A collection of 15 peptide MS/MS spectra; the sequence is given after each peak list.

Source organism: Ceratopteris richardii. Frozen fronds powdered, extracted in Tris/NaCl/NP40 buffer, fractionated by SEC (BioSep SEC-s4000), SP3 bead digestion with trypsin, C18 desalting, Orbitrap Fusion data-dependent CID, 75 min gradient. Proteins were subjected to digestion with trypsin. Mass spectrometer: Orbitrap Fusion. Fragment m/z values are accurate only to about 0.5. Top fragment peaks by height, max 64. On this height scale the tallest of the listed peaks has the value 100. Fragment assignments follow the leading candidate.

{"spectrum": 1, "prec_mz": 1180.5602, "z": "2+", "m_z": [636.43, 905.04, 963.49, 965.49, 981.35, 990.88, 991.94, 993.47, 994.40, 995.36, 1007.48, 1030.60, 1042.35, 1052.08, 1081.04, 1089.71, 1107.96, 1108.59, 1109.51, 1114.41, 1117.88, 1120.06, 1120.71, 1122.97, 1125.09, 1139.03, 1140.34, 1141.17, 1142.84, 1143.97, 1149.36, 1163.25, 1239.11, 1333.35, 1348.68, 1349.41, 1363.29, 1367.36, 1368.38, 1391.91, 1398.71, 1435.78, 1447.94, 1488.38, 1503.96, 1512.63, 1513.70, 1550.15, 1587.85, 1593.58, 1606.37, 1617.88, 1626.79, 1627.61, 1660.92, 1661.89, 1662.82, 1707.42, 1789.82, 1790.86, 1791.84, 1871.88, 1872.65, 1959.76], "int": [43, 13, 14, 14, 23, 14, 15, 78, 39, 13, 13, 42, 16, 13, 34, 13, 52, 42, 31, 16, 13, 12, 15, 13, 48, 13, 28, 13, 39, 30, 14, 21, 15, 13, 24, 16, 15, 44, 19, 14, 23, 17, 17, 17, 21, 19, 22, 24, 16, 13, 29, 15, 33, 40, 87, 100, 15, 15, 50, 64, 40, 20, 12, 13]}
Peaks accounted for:
* 636.43 = y5+
* 993.47 = y8+
* 1108.59 = y9+
* 1512.63 = y12+
* 1626.79 = y13+
* 1789.82 = y14+
* 963.49 = b9+
* 1871.88 = b16+
* 1593.58 = b14-H2O+
* 994.40 = y8+ 13C
* 1109.51 = y9+ 13C
* 1513.70 = y12+ 13C
* 1627.61 = y13+ 13C
* 1790.86 = y14+ 13C
Best hit: AESLGIYNDC[+57.0215]EDPFLFTLQK [good]

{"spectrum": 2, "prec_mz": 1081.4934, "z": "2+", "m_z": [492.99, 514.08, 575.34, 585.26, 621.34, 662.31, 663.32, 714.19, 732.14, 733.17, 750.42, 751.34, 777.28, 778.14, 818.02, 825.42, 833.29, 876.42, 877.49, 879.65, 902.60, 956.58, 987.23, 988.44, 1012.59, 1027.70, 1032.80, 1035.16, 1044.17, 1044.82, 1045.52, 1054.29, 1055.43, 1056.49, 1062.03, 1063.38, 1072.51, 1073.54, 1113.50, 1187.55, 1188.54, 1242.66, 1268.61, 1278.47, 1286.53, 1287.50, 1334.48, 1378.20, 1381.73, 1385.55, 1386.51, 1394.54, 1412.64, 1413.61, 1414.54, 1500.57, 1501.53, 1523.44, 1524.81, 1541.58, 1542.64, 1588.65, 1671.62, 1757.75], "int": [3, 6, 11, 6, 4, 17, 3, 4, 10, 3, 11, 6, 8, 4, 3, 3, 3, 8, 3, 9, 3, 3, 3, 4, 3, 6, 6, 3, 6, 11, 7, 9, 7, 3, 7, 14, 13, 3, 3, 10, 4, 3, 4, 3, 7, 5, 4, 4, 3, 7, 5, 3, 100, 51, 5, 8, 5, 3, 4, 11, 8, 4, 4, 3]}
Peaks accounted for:
* 575.34 = y5+
* 662.31 = y6+
* 777.28 = y7+
* 876.42 = y8+
* 1072.51 = y10+
* 1187.55 = y11+
* 1412.64 = y13+
* 1541.58 = y14+
* 879.65 = y16++
* 988.44 = y18++
* 621.34 = b6+
* 750.42 = b7+
* 1286.53 = b12+
* 1385.55 = b13+
* 1500.57 = b14+
* 732.14 = b7-H2O+
* 1268.61 = b12-H2O+
* 663.32 = y6+ 13C
* 733.17 = b7-H2O+ 13C
* 751.34 = b7+ 13C
* 778.14 = y7+ 13C
* 877.49 = y8+ 13C
* 1073.54 = y10+ 13C
* 1188.54 = y11+ 13C
* 1287.50 = b12+ 13C
* 1386.51 = b13+ 13C
* 1413.61 = y13+ 13C
* 1501.53 = b14+ 13C
* 1542.64 = y14+ 13C
Best hit: ADAFSEEPQDPVVDSPTETK [firm]

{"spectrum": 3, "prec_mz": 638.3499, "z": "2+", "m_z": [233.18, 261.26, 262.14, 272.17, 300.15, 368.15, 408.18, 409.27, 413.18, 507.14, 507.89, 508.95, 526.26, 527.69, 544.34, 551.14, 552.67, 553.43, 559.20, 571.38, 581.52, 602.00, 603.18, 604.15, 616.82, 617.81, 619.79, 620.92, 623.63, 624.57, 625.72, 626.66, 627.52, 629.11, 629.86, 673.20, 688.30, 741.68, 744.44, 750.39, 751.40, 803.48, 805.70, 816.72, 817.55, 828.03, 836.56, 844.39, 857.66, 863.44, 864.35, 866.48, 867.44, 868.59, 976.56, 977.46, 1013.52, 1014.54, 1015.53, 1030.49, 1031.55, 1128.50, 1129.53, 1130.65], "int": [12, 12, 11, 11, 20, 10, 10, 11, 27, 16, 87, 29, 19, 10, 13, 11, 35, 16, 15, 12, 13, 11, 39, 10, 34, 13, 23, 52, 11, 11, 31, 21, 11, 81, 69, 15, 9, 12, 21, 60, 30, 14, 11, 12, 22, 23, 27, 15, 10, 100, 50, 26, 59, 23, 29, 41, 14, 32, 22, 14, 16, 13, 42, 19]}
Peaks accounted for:
* 603.18 = y5+
* 750.39 = y6+
* 863.44 = y7+
* 976.56 = y8+
* 552.67 = y9++
* 300.15 = b3+
* 413.18 = b4+
* 526.26 = b5+
* 673.20 = b6+
* 1030.49 = b9+
* 1129.53 = b10+
* 1013.52 = b9-NH3+
* 272.17 = a3+
* 629.11 = p-H2O++
* 604.15 = y5+ 13C
* 751.40 = y6+ 13C
* 864.35 = y7+ 13C
* 1130.65 = b10+ 13C
Best hit: GNQILFDELVK [firm]

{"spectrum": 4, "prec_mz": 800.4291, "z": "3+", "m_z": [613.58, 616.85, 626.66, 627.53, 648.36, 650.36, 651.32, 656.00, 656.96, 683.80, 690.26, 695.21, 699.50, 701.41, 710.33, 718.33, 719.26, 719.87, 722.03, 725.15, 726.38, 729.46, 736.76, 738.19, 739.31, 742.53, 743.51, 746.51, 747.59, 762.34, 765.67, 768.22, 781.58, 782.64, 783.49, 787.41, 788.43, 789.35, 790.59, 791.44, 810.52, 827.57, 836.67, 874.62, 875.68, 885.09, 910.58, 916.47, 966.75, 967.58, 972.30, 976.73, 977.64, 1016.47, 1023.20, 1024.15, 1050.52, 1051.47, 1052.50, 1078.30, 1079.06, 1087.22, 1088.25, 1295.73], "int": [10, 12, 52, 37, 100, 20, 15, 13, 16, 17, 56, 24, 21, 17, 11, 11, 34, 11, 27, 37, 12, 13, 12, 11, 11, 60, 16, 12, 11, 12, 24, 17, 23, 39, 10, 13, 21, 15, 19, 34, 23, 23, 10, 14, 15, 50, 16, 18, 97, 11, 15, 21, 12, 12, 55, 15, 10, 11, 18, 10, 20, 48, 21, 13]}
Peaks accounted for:
* 1016.47 = y9+
* 742.53 = y13++
* 827.57 = y15++
* 885.09 = y16++
* 966.75 = y17++
* 1023.20 = y18++
* 1087.22 = y19++
* 725.15 = y19+++
* 746.51 = b6+
* 916.47 = b8+
Best hit: LLQLYDGLPELKPEEQVTGEK [good]

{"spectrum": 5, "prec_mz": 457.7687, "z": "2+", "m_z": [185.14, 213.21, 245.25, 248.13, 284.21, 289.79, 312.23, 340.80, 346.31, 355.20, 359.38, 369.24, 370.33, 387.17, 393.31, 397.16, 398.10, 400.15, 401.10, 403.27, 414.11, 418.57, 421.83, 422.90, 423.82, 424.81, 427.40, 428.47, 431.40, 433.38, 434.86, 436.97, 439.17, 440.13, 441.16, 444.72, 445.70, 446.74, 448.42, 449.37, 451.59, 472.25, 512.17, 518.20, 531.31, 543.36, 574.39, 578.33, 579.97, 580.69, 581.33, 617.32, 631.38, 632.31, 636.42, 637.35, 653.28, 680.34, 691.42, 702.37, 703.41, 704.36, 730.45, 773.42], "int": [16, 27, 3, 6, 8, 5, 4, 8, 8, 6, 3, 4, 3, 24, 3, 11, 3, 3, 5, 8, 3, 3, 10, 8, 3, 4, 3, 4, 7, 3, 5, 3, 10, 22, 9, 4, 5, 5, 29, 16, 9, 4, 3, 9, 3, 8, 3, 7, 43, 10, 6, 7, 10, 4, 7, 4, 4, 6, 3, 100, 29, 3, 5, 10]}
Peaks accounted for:
* 403.27 = y3+
* 518.20 = y4+
* 631.38 = y5+
* 702.37 = y6+
* 213.21 = b2+
* 284.21 = b3+
* 397.16 = b4+
* 185.14 = a2+
* 398.10 = b4+ 13C
* 632.31 = y5+ 13C
* 703.41 = y6+ 13C
Best hit: IVAIDLDR [firm]

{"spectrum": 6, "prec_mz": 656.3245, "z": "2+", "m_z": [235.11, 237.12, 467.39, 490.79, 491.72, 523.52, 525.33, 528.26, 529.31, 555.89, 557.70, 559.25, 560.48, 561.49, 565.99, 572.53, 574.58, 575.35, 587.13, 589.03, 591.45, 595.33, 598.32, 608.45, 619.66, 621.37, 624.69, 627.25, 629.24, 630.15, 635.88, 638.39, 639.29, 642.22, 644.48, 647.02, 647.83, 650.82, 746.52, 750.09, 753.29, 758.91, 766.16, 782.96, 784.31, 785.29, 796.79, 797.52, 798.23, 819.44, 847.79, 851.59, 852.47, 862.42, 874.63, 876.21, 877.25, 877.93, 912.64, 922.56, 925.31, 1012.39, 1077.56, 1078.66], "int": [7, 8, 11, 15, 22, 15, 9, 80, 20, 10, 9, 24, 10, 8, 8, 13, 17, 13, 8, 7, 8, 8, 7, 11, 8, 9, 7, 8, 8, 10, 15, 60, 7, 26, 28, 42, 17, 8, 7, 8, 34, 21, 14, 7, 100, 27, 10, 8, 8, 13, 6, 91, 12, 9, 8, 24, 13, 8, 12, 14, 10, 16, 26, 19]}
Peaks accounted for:
* 235.11 = y2+
* 528.26 = y5+
* 753.29 = y8+
* 925.31 = y10+
* 1012.39 = y11+
* 559.25 = b6+
* 784.31 = b9+
* 1077.56 = b12+
* 598.32 = b7-H2O+
* 647.02 = p-H2O++
* 529.31 = y5+ 13C
* 785.29 = b9+ 13C
* 1078.66 = b12+ 13C
Best hit: SIVSGDGPAPPVSE [good]

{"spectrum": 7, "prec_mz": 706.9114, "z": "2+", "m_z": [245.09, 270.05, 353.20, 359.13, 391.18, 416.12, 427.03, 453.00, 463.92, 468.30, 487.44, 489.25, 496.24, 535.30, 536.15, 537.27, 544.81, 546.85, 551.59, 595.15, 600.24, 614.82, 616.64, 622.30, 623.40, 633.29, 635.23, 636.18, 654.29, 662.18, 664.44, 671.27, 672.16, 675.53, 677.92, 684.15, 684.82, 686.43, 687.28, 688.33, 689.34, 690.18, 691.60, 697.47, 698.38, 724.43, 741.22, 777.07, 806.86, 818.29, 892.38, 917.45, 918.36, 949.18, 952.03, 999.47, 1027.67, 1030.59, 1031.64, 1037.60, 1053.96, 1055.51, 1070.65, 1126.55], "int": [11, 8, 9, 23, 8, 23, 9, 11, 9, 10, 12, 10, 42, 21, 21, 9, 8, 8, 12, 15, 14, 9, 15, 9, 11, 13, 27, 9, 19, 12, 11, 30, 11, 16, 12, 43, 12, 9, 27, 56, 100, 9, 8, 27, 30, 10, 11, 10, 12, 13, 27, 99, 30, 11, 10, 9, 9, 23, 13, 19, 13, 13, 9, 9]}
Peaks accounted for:
* 622.30 = y6+
* 917.45 = y9+
* 1030.59 = y10+
* 270.05 = b3+
* 496.24 = b5+
* 892.38 = b9+
* 468.30 = a5+
* 918.36 = y9+ 13C
* 1031.64 = y10+ 13C
Best hit: DPGLIPVVTGFLGK [good]

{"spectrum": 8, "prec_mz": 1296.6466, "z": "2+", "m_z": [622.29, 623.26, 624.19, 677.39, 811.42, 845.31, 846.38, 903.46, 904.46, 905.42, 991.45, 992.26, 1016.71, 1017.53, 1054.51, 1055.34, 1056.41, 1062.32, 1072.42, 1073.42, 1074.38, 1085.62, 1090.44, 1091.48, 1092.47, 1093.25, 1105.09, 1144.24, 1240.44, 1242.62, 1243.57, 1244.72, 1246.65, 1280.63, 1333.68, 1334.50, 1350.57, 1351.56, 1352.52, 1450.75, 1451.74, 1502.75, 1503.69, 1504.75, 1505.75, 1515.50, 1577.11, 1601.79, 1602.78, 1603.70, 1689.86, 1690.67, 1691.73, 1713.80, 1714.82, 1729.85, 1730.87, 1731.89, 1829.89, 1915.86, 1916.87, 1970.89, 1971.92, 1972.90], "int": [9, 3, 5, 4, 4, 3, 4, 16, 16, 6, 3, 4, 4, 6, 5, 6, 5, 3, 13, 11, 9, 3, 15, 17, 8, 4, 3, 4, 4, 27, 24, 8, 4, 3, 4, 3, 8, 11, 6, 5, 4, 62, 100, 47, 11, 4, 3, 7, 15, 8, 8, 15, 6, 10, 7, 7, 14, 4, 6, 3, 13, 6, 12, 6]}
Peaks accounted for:
* 622.29 = y5+
* 903.46 = y8+
* 1016.71 = y9+
* 1242.62 = y11+
* 1502.75 = y13+
* 1601.79 = y14+
* 1729.85 = y15+
* 1915.86 = y17+
* 991.45 = b10+
* 1090.44 = b11+
* 1350.57 = b13+
* 1689.86 = b16+
* 1970.89 = b19+
* 845.31 = b9-H2O+
* 846.38 = b9-NH3+
* 1072.42 = b11-H2O+
* 1333.68 = b13-NH3+
* 1829.89 = a18+
* 623.26 = y5+ 13C
* 1243.57 = y11+ 13C
* 1334.50 = b13-NH3+ 13C
Best hit: SSSSDNVSVQVPYPELPALPNTYK [good]

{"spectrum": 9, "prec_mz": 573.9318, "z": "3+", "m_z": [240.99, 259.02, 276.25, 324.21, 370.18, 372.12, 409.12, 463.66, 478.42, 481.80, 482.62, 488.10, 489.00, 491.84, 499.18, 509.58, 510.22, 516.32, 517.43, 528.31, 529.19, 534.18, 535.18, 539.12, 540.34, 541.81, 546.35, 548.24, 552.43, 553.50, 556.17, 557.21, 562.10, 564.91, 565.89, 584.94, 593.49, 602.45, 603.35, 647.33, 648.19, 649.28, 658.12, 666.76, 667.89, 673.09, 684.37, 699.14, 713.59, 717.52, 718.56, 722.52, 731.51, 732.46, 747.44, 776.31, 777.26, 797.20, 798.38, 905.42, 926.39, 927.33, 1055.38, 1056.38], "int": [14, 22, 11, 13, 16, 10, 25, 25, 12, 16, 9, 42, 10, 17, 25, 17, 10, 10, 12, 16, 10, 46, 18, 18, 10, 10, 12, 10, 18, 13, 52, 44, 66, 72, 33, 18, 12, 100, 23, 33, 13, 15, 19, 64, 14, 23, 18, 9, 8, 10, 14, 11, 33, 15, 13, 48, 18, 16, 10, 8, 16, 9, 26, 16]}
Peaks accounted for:
* 276.25 = y2+
* 534.18 = y4+
* 647.33 = y5+
* 776.31 = y6+
* 905.42 = y7+
* 509.58 = y8++
* 602.45 = y10++
* 666.76 = y11++
* 731.51 = y12++
* 488.10 = y12+++
* 259.02 = b2+
* 240.99 = b2-H2O+
* 499.18 = b4-H2O+
* 556.17 = b5-H2O+
* 535.18 = y4+ 13C
* 648.19 = y5+ 13C
* 777.26 = y6+ 13C
Best hit: EEEEGKLEEIEEEK [firm]

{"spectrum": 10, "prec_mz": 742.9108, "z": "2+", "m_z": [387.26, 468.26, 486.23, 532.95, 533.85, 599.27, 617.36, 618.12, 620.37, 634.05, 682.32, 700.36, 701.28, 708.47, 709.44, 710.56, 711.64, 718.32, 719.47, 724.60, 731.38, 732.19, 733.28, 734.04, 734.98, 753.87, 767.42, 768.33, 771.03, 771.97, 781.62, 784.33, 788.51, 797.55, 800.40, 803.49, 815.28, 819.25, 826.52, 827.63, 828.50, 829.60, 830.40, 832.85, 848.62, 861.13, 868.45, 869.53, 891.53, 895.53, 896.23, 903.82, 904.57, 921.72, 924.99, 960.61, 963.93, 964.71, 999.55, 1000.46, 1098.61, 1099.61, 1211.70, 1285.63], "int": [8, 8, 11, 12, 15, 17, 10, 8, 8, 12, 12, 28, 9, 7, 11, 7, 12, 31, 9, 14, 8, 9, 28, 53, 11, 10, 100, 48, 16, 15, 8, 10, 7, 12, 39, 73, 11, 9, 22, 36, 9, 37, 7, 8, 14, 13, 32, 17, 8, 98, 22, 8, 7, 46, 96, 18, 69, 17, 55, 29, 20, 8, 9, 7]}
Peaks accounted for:
* 767.42 = y7+
* 868.45 = y8+
* 999.55 = y9+
* 1098.61 = y10+
* 387.26 = b4+
* 617.36 = b6+
* 718.32 = b7+
* 815.28 = b8+
* 1211.70 = b12+
* 599.27 = b6-H2O+
* 700.36 = b7-H2O+
* 486.23 = b5+ or y4+
* 734.04 = p-H2O++
* 701.28 = b7-H2O+ 13C
* 719.47 = b7+ 13C
* 768.33 = y7+ 13C
* 869.53 = y8+ 13C
* 1000.46 = y9+ 13C
* 1099.61 = y10+ 13C
Best hit: TVGEVMTPSPLVVR [firm]

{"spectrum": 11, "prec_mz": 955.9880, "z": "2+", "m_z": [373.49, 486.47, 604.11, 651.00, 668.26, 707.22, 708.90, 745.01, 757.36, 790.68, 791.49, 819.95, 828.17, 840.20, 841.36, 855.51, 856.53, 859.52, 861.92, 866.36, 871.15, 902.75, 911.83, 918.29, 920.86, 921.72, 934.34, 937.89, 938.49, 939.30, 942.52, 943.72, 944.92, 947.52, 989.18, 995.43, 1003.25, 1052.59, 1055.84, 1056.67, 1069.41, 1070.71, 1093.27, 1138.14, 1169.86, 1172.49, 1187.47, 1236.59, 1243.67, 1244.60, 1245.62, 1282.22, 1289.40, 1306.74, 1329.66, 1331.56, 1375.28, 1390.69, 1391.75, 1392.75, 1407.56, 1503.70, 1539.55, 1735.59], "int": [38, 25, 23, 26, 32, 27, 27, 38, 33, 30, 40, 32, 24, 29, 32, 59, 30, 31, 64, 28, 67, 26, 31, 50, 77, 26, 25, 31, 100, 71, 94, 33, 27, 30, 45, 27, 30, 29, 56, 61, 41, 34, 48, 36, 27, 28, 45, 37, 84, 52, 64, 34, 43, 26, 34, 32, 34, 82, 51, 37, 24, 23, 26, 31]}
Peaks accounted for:
* 373.49 = y3+
* 486.47 = y4+
* 942.52 = y8+
* 1055.84 = y9+
* 1243.67 = y11+
* 1390.69 = y12+
* 668.26 = b5+
* 651.00 = b5-NH3+
* 707.22 = b6-H2O+
* 1407.56 = b12-H2O+
* 828.17 = a7+ or y7+
* 943.72 = y8+ 13C
* 1244.60 = y11+ 13C
* 1391.75 = y12+ 13C
Best hit: ENNYFGMLNDQVLLLK [good]

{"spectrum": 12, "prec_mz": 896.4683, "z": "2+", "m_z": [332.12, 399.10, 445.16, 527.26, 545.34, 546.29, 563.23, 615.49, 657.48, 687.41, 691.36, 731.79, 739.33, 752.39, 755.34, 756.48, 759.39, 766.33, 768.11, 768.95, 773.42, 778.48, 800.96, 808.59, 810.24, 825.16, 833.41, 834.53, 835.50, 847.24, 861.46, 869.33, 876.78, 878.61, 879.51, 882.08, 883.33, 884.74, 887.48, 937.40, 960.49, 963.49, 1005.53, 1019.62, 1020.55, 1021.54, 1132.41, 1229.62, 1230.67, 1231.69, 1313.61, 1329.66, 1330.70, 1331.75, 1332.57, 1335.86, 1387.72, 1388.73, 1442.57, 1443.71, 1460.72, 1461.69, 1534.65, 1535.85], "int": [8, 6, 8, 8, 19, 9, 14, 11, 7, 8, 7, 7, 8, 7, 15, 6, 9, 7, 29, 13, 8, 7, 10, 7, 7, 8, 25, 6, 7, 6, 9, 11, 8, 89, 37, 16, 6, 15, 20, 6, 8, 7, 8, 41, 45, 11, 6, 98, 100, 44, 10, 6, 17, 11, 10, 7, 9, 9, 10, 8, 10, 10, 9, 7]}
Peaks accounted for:
* 332.12 = y3+
* 833.41 = y7+
* 1019.62 = y9+
* 1229.62 = y11+
* 615.49 = y11++
* 1330.70 = y12+
* 1387.72 = y13+
* 768.11 = y14++
* 563.23 = b5+
* 773.42 = b7+
* 1460.72 = b13+
* 1313.61 = y12-NH3+
* 545.34 = b5-H2O+
* 755.34 = b7-H2O+
* 1329.66 = b12-H2O+
* 887.48 = p-H2O++
* 756.48 = b7-H2O+ 13C
* 834.53 = y7+ 13C
* 1331.75 = y12+ 13C
* 1388.73 = y13+ 13C
* 1461.69 = b13+ 13C
Best hit: EQFGTPIGEFQLIQGK [firm]

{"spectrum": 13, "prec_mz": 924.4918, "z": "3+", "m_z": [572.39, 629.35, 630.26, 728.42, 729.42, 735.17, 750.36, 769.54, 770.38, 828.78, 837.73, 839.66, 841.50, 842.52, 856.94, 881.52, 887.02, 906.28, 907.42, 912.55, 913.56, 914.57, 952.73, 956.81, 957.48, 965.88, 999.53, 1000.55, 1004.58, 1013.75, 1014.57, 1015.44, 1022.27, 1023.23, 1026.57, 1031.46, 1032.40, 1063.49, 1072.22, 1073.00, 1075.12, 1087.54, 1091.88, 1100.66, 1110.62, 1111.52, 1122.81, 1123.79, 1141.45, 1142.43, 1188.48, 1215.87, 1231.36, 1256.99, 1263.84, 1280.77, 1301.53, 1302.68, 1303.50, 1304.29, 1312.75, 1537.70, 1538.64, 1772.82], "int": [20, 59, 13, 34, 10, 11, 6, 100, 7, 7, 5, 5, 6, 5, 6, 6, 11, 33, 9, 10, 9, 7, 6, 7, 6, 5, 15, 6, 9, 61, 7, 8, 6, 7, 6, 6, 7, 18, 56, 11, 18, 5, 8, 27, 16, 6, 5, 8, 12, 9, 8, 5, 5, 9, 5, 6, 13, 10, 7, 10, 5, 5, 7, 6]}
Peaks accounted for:
* 572.39 = y5+
* 629.35 = y6+
* 728.42 = y7+
* 841.50 = y8+
* 999.53 = y10+
* 1256.99 = y13+
* 735.17 = y15++
* 1032.40 = b10+
* 1188.48 = b12+
* 1772.82 = b18+
* 887.02 = b18++
* 965.88 = b20++
* 1072.22 = b22++
* 1100.66 = b23++
* 1263.84 = b26++
* 1015.44 = b10-NH3+
* 906.28 = b19-H2O++
* 1013.75 = b21-H2O++
* 1304.29 = b27-H2O++
* 1004.58 = a10+
* 1063.49 = b22-H2O++ or b22-NH3++
* 630.26 = y6+ 13C
* 729.42 = y7+ 13C
* 1000.55 = y10+ 13C
Best hit: GNLTNSM[+15.9949]NALGVDVLTGVGTLVGPQTVK [good]

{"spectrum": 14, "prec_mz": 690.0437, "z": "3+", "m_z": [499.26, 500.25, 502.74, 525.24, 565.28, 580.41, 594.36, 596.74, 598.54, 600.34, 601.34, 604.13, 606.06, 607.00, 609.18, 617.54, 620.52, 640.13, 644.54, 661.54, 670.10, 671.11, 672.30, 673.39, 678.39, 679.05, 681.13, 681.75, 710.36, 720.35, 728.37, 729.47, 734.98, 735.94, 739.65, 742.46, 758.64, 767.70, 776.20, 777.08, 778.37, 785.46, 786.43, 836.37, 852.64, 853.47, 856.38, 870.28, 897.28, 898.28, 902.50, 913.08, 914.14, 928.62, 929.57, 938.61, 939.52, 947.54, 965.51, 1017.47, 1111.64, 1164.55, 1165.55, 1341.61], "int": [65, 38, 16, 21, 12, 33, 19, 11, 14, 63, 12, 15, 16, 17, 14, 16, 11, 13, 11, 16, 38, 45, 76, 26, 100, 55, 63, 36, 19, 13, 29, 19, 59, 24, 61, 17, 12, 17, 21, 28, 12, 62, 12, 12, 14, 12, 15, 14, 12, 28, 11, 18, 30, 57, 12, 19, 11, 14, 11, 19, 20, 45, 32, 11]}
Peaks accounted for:
* 499.26 = y5+
* 600.34 = y6+
* 728.37 = y7+
* 856.38 = y8+
* 1111.64 = b10+
* 607.00 = b11++
* 671.11 = b12++
* 734.98 = b13++
* 785.46 = b14++
* 898.28 = b17++
* 710.36 = y7-H2O+
* 938.61 = b18-H2O++
* 601.34 = y6+ 13C
Best hit: KPGPQILETFTQQTPGAVR [good]

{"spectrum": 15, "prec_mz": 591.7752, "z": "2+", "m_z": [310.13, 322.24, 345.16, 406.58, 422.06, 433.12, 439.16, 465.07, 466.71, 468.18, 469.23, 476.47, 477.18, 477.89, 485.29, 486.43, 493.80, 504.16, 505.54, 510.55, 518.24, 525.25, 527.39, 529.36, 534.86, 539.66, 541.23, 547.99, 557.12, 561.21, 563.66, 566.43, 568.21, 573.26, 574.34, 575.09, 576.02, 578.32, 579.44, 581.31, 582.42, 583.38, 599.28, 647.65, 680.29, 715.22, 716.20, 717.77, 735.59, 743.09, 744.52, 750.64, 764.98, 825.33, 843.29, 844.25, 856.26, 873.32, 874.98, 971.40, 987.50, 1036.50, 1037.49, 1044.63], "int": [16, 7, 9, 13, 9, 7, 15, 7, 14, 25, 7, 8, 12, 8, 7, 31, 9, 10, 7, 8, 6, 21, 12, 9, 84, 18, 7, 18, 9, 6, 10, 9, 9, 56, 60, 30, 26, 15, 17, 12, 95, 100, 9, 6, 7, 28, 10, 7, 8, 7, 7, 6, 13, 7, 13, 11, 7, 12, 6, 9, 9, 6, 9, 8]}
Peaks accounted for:
* 310.13 = y2+
* 439.16 = y3+
* 568.21 = y4+
* 715.22 = y5+
* 843.29 = y6+
* 971.40 = y7+
* 486.43 = y7++
* 534.86 = y8++
* 468.18 = b4+
* 873.32 = b7+
* 1036.50 = b8+
* 825.33 = y6-H2O+
* 322.24 = b3-H2O+
* 856.26 = b7-NH3+
* 422.06 = y6++ or y3-NH3+
* 582.42 = p-H2O++
* 469.23 = b4+ 13C
* 716.20 = y5+ 13C
Best hit: NPQQFEEYK [firm]